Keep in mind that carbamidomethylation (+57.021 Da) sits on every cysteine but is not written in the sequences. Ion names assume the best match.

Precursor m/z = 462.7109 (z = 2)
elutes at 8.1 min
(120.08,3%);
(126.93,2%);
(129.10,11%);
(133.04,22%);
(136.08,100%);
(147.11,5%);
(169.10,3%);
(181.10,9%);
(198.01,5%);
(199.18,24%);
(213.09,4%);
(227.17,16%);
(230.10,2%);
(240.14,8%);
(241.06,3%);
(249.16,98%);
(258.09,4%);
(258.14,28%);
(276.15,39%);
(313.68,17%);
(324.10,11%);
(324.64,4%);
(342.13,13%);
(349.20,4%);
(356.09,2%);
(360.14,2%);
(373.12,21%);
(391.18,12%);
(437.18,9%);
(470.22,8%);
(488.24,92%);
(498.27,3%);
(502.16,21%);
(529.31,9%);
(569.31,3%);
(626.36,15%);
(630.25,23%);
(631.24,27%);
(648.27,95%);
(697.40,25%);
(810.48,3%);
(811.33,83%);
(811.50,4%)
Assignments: y1 (147.11), y2 (276.15), y3 (391.18), y4 (488.24), y5 (648.27), y5^2 (324.64), y6 (811.33), b3 (437.18), y1-H2O (129.10), y2-H2O (258.14), y4-H2O (470.22), y5-H2O (630.25), y5-NH3 (631.24), a2 (249.16), int(PD) (213.09), int(CP-CO) (230.10), int(CP) (258.09), int(YC) (324.10), int(PDE) (342.13), int(CPD) (373.12), int(CPDE) (502.16), immonium C(cam) (133.04), immonium Y (136.08)
Top hit: IYCPDEK
Confidence in the match: 99%
Not ruled out: n/a
Modified residues: only the fixed ones
Intensity explained: 82%
Bond coverage: 6 of 6
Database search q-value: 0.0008
Observed mass: 923.407 Da
Order not fixed by the main ion series: none

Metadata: Digestion enzyme: trypsin. Peptides were fragmented with HCD.